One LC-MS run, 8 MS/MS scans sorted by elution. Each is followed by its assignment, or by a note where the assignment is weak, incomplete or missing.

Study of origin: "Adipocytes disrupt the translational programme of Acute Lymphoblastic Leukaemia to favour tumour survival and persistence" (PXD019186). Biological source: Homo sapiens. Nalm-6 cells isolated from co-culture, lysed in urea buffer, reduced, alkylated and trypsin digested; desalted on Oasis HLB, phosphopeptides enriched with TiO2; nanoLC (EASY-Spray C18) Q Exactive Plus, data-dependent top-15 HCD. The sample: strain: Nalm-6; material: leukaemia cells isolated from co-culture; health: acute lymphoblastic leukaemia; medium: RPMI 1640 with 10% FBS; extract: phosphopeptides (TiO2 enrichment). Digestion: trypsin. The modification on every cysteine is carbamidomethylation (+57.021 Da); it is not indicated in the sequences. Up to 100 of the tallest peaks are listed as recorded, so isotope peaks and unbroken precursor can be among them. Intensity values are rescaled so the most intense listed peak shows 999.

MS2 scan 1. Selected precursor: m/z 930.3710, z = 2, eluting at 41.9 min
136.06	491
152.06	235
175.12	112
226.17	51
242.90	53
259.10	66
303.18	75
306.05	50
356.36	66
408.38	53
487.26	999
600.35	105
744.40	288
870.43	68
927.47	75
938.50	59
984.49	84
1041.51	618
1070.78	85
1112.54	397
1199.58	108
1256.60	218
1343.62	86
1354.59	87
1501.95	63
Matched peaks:
m/z 175.12: y1
m/z 259.10: b4
m/z 303.18: y2
m/z 487.26: y4
m/z 600.35: y5
m/z 744.40: y7
m/z 927.47: y10-H3PO4
m/z 984.49: y11-H3PO4
m/z 1041.51: y12-H3PO4
m/z 1112.54: y13-H3PO4
m/z 1199.58: y14-H3PO4
m/z 1256.60: y15-H3PO4
m/z 1343.62: y16-H3PO4
Proposed peptide: GGGSCSGSAGGGGS(ph)GSLPSQR 98%
Protein match: Protein CASC3 (CASC3, O15234)
Order not fixed by the main ion series: G1-S4, C5-S14, G15-S16, P18-S19

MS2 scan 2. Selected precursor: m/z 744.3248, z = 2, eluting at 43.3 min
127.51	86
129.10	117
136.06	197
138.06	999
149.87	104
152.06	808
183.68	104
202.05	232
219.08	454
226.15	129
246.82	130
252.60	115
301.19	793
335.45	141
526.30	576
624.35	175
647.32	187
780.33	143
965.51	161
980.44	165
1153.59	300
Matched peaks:
m/z 129.10: y1-H2O
m/z 219.08: b2
m/z 301.19: y3
m/z 526.30: y5
m/z 780.33: y7
m/z 980.44: y9
Proposed peptide: AM(ox)STTSISS(ph)PQPGK 60%; alternatively AM(ox)STTSIS(ph)SPQPGK 25%
Too few site-determining ions to place the modification firmly.
Protein match: Drebrin-like protein (DBNL, Q9UJU6)

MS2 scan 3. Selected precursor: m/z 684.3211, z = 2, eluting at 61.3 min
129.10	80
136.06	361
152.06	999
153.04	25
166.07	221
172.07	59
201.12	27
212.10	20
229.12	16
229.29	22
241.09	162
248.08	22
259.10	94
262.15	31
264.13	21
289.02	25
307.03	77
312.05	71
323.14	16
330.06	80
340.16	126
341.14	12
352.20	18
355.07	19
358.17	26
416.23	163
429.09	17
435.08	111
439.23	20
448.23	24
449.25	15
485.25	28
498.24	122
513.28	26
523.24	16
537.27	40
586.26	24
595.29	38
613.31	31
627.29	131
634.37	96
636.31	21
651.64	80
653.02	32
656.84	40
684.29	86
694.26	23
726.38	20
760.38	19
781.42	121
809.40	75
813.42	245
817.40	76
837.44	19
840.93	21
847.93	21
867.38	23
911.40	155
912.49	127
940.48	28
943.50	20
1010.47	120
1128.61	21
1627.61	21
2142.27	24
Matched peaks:
m/z 172.07: b2
m/z 241.09: b3-H2O
m/z 259.10: b3
m/z 262.15: y2
m/z 340.16: b4-H2O
m/z 358.17: b4
m/z 416.23: y4
m/z 439.23: b5-H2O
m/z 485.25: y5-H3PO4
m/z 613.31: y6-H3PO4
m/z 627.29: y12 2+
m/z 694.26: y6-NH3
m/z 726.38: y7-H3PO4
m/z 813.42: y8-H3PO4
m/z 911.40: y8
m/z 912.49: y9-H3PO4
m/z 1010.47: y9
Proposed peptide: NGSVVSLQS(ph)PGSR 99%
Protein match: DNA-binding protein RFX7 (RFX7, Q2KHR2)
Order not fixed by the main ion series: S6-S9, P10-G11, S12-R13

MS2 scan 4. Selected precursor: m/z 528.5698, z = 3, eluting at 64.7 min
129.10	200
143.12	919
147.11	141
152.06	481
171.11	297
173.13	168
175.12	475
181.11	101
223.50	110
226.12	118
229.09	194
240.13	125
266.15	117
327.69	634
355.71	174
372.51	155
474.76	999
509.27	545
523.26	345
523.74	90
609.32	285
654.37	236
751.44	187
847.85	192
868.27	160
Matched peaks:
m/z 143.12: a2
m/z 171.11: b2
m/z 175.12: y1
m/z 226.12: internal-PQ
m/z 240.13: b3-H2O
m/z 327.69: y5 2+
m/z 474.76: y8-H3PO4 2+
m/z 654.37: y5
Proposed peptide: GLSLS(ph)PQS(ph)PPERR 55%; alternatively GLS(ph)LSPQS(ph)PPERR 35%
Too few site-determining ions to place the modification firmly.
Protein match: Treslin (TICRR, Q7Z2Z1)

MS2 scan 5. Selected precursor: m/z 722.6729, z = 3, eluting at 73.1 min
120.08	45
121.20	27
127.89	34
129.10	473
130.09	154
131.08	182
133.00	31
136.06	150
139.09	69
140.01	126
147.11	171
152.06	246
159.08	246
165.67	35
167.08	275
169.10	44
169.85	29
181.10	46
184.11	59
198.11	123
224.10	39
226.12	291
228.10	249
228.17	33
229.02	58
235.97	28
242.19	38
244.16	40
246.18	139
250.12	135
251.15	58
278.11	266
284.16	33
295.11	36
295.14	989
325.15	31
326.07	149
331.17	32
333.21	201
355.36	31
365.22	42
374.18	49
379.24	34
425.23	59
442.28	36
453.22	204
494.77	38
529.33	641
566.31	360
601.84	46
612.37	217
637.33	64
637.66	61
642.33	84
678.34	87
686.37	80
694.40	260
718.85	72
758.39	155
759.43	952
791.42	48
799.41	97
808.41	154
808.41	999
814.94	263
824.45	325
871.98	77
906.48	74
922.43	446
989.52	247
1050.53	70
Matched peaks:
m/z 120.08: Imm-F
m/z 129.10: y1-H2O
m/z 130.09: y1-NH3
m/z 131.08: a2
m/z 147.11: y1
m/z 159.08: b2
m/z 169.10: internal-PA
m/z 226.12: internal-PQ
m/z 228.10: b3-H3PO4
m/z 228.17: y2-H2O
m/z 242.19: internal-LK
m/z 246.18: y2
m/z 251.15: internal-HL
m/z 284.16: internal-PVS
m/z 325.15: b4-H3PO4
m/z 326.07: b3
m/z 333.21: y3
m/z 379.24: internal-HLK
m/z 453.22: b9-H3PO4 2+
m/z 529.33: y5
m/z 566.31: internal-PAFHL
m/z 601.84: y11-H3PO4 2+
m/z 612.37: y6-H3PO4
m/z 694.40: internal-PAFHLK
m/z 759.43: y14-H3PO4 2+
m/z 799.41: y14-H2O 2+
m/z 808.41: y14 2+
m/z 824.45: y8-H3PO4
m/z 871.98: y16-H3PO4 2+
m/z 922.43: y8
m/z 1050.53: y9
Proposed peptide: SAS(ph)PQPAFHLKPDT(ph)PVSVK 95%
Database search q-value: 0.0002
Protein match: Protocadherin-9 (PCDH9, Q9HC56)
Order not fixed by the main ion series: S1-A2, P4-Q5, P6-L10, P12-T14, P15-V16

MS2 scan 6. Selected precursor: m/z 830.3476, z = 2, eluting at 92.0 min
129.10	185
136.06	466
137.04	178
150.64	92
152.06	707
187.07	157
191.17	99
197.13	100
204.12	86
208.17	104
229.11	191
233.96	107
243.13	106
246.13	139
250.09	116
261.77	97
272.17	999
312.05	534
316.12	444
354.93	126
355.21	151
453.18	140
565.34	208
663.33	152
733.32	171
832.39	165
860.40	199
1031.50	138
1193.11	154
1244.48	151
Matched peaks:
m/z 187.07: b2
m/z 272.17: y2
m/z 316.12: b3
m/z 355.21: y3-H3PO4
m/z 453.18: y3
m/z 565.34: y5-H3PO4
m/z 663.33: y5
m/z 860.40: y8-H3PO4
Proposed peptide: ADEICIAGS(ph)PLT(ph)PR 90%
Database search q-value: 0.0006
Protein match: Retinoblastoma-like protein 2 (RBL2, Q08999)
Order not fixed by the main ion series: A1-D2, I4-S9, P10-L11, P13-R14

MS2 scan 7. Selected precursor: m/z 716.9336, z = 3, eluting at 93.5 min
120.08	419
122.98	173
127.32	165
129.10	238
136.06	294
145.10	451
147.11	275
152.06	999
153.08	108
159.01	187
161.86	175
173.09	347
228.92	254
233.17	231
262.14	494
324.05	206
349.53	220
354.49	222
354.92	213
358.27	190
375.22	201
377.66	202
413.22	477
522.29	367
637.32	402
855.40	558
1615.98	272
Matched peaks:
m/z 120.08: Imm-F
m/z 129.10: y1-H2O
m/z 145.10: a2
m/z 147.11: y1
m/z 173.09: b2
m/z 262.14: y2
m/z 375.22: y3
m/z 522.29: y4
m/z 637.32: y5
m/z 855.40: y7
Proposed peptide: ATS(ph)SHFSAS(ph)EESMDFLDK 20%; alternatively ATS(ph)SHFS(ph)ASEESMDFLDK 15%; alternatively ATSS(ph)HFSAS(ph)EESMDFLDK 15%; alternatively ATSSHFS(ph)AS(ph)EESMDFLDK 15%
Too few site-determining ions to place the modification firmly.

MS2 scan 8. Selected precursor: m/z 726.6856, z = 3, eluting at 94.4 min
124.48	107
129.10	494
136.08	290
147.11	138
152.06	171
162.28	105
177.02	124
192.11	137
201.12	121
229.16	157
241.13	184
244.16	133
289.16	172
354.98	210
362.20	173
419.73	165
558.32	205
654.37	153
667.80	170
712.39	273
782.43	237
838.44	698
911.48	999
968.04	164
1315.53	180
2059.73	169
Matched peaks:
m/z 129.10: y1-H2O
m/z 147.11: y1
m/z 201.12: internal-LS
m/z 241.13: b2-NH3
m/z 362.20: y3
m/z 419.73: y9-H3PO4 2+
m/z 558.32: y5
m/z 654.37: b5
m/z 712.39: y7
m/z 782.43: b6
m/z 838.44: y9-H3PO4
m/z 911.48: b7
Proposed peptide: TRPWLQELSMGS(ph)PGPVTNK 90%
Protein match: AP-4 complex accessory subunit Tepsin (TEPSIN, Q96N21)
Order not fixed by the main ion series: T1-L5, L8-S12, P13-G14, P15-V16, T17-N18